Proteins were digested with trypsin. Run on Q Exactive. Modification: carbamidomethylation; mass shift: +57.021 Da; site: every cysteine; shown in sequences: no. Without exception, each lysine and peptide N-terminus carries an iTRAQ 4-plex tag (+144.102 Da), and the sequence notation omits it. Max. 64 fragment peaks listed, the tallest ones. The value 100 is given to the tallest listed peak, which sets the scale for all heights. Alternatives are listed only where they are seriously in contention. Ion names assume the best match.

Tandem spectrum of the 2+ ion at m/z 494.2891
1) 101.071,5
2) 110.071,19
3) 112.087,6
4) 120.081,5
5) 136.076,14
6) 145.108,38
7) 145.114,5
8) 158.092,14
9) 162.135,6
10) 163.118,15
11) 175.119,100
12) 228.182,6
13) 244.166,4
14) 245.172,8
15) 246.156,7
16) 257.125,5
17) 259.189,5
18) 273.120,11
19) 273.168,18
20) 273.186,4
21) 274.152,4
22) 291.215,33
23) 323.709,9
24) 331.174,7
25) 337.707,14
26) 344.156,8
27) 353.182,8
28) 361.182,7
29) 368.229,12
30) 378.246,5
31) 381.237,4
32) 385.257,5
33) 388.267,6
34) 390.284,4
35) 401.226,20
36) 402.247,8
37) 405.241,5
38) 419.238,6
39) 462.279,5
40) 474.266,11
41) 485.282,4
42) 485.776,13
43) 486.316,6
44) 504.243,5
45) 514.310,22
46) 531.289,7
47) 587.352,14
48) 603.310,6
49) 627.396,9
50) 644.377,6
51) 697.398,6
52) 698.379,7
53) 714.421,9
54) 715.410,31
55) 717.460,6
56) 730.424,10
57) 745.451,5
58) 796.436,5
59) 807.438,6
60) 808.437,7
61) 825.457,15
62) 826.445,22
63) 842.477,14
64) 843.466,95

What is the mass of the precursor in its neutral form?
986.564 Da [(m/z − 1.00728) × 2].

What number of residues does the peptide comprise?
7 amino acid residues.

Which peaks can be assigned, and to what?
y(1) 175.119, y(3) 361.182, y(4) 474.266, y(5) 587.352, y(6) 715.410, b(1) 273.168, b(2) 401.226, b(3) 514.310, b(4) 627.396, y(1)-NH3 158.092, y(2)-NH3 273.120, y(3)-NH3 344.156, y(6)-H2O 697.398, y(6)-NH3 698.379, b(6)-NH3 796.436, a(1) 245.172, a(3) 486.316, prec-H2O 2+ 485.282, prec-NH3 2+ 485.776, Imm-Q 101.071, Imm-R-NH3 112.087, intact tag 145.108

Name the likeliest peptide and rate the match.
QQLLADR 98%

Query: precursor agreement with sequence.
Theoretical m/z 494.2888; mass error +0.6 ppm.

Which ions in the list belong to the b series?
b1, b2, b3 and b4.

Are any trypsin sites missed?
Count: 0.

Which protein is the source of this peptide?
SWI/SNF complex subunit SMARCC2 (Smarcc2, Q6PDG5), residues 925 to 931.